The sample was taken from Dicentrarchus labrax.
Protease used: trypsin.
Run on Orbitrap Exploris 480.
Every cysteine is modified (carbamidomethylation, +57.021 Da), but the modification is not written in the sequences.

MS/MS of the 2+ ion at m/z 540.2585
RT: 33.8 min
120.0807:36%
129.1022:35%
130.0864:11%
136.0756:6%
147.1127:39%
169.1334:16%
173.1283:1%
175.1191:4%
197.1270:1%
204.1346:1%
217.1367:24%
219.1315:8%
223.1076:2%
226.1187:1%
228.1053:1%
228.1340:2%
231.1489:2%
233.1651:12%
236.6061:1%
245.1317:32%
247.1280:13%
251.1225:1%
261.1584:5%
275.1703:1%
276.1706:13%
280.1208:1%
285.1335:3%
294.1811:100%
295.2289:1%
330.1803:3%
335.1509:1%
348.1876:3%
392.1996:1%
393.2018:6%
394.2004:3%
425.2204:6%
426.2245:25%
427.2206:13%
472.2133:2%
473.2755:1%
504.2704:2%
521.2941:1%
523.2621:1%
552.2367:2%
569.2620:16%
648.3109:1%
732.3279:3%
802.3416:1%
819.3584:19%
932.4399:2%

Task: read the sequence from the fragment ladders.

The precursor ion (m/z 540.2585, charge 2+) has a neutral mass of 1078.502 Da.

For the y series, read from the C-terminus and start from water plus a proton (19.018):
y1 175.1191: +156.1013 = R
y2 335.1509: +160.0318 = C(+57.02)
y3 472.2133: +137.0624 = H
y4 569.2620: +97.0487 = P
y5 732.3279: +163.0659 = Y
y6 819.3584: +87.0305 = S
y7 932.4399: +113.0815 = L/I
The whole peptide (MH+) lies 147.07 above the last y ion, matching F

For the b series, read from the N-terminus and start from a proton (1.007):
b2 261.1584: +260.1511 = possibly F + L/I (order not shown)
b3 348.1876: +87.0292 = S

The matched peptide is FLSYPHCR, calculated mass 1078.502 Da. Caveat: nothing in these steps tells L from I.

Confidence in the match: secure
Explained peaks: y1 = 175.1191, y2 = 335.1509, y3 = 472.2133, y4 = 569.2620, y4²⁺ = 285.1335, y5 = 732.3279, y6 = 819.3584, y7 = 932.4399, b2 = 261.1584, b3 = 348.1876, y4-NH3 = 552.2367, y6-NH3 = 802.3416, b3-H2O = 330.1803, a2 = 233.1651, imm. F = 120.0807, imm. Y = 136.0756